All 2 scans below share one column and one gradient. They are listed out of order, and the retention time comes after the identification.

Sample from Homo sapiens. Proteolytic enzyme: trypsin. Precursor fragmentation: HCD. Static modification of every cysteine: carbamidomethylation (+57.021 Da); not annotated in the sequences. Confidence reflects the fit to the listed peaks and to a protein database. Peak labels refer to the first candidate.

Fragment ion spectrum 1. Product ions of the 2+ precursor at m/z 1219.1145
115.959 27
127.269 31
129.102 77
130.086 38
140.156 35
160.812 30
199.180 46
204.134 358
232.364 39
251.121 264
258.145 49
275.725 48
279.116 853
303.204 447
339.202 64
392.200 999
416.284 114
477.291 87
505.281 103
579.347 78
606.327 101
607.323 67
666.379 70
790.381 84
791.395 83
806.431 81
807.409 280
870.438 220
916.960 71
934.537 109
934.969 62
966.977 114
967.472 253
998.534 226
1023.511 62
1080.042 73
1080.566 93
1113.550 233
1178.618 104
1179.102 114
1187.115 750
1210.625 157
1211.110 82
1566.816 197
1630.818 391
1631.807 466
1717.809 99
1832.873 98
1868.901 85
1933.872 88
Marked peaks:
mz,ion
204.134,y2 +GK
303.204,y3 +V
416.284,y4 +I
579.347,y5 +Y
666.379,y6 +S
870.438,y8 +GM(ox)
998.534,y9 +K
1113.550,y10 +D
1630.818,y15
966.977,y18++ +TNS
1023.511,y19++ +I
1080.042,y20++ +L
279.116,b2 +MF
392.200,b3 +L
505.281,b4 +I
606.327,b5 +T
807.409,b7 +NS
129.102,y1-H2O
130.086,y1-NH3
934.537,y9-CH4SO
1566.816,y15-CH4SO
934.969,y18-CH4SO++
790.381,b7-NH3
251.121,a2
477.291,a4
1187.115,prec-CH4SO++
967.472,y18++ isotope
1631.807,y15 isotope
Candidate peptides:
1. MFLITNSPSSFVDKGM(ox)SYIVGK: 99%
Retention time: 48.1 min

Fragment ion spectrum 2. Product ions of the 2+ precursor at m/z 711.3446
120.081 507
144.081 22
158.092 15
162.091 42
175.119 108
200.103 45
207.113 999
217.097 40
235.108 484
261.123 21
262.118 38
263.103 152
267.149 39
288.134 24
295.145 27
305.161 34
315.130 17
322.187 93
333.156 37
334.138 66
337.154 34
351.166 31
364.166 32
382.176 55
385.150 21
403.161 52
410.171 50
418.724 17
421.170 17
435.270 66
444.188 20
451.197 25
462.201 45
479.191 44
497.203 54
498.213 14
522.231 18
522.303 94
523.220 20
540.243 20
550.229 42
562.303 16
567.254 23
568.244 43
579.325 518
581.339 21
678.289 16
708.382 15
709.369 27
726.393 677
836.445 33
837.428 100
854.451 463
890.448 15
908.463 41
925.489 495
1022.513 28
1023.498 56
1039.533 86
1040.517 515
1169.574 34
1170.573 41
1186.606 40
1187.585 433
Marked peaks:
mz,ion
175.119,y1 +R
322.187,y2 +F
435.270,y3 +L
522.303,y4 +S
579.325,y5 +G
726.393,y6 +F
854.451,y7 +Q
925.489,y8 +A
1040.517,y9 +N(deam)
1187.585,y10 +F
235.108,b2 +SF
382.176,b3 +F
497.203,b4 +N(deam)
568.244,b5 +A
158.092,y1-NH3
305.161,y2-NH3
562.303,y5-NH3
708.382,y6-H2O
709.369,y6-NH3
836.445,y7-H2O
837.428,y7-NH3
418.724,y7-H2O++
908.463,y8-NH3
1022.513,y9-H2O
1023.498,y9-NH3
1169.574,y10-H2O
217.097,b2-H2O
364.166,b3-H2O
479.191,b4-H2O
550.229,b5-H2O
678.289,b6-H2O
207.113,a2
540.243,a5
200.103,int AQ
263.103,int FN(deam)
267.149,int FF-CO
295.145,int FF
315.130,int N(deam)AQ
333.156,int QFG
334.138,int FN(deam)A
410.171,int FFN(deam)
462.201,int FN(deam)AQ
120.081,imm. F
1170.573,y10-H2O isotope
Candidate peptides:
1. SFFN(deam)AQFGSLFR: 99%
Retention time: 54.8 min